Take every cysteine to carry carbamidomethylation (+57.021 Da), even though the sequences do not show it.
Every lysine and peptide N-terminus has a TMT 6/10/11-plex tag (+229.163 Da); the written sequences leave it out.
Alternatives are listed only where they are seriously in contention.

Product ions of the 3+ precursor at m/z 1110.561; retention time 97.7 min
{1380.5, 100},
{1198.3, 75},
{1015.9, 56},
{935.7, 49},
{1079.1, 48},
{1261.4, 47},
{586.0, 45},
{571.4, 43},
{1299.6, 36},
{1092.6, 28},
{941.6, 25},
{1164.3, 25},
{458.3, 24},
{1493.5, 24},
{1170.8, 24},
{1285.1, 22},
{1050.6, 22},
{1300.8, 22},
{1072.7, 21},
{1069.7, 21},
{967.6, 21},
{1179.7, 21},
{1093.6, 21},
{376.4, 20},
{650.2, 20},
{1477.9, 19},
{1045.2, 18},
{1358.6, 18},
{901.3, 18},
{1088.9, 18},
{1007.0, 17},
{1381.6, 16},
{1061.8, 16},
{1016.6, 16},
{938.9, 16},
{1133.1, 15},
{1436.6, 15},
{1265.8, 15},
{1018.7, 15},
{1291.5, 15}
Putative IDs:
- DLLPSGSRDEPPPASQSTSQDCSQALK (probable, 90%)
Modified residues: only the fixed ones; Chemical formula: C133[13C]8H231N37[15N]2O51S; Monoisotopic mass: 3328.6611 Da; Bonds covered: 11 of 26; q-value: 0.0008; Source protein: Transport and Golgi organization protein 1 homolog (MIA3, Q5JRA6); Position in protein: 1878-1904; Taxon: Homo sapiens; Residues the ladder does not order: P4-D9, P12-Q16, S17-T18, S19-Q20, C22-L26
Ion assignments:
376.4,y1
935.7,y6
1050.6,y7
1265.8,y9
967.6,y16++
1015.9,y17++
1380.5,y24++
1493.5,y26++
458.3,b2
571.4,b3
1170.8,b9
586.0,b9++
1299.6,b10
938.9,b16++
1198.3,b21++
1477.9,b26++
1007.0,y17-H2O++
650.2,b10++ or b4-H2O
1436.6,y25++ or y11-NH3

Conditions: Sample source (organism): Homo sapiens. Proteins were proteolysed with trypsin. How were the spectra acquired? On Orbitrap Fusion, using CID. Low-resolution MS/MS; allow 0.5 m/z on fragment masses.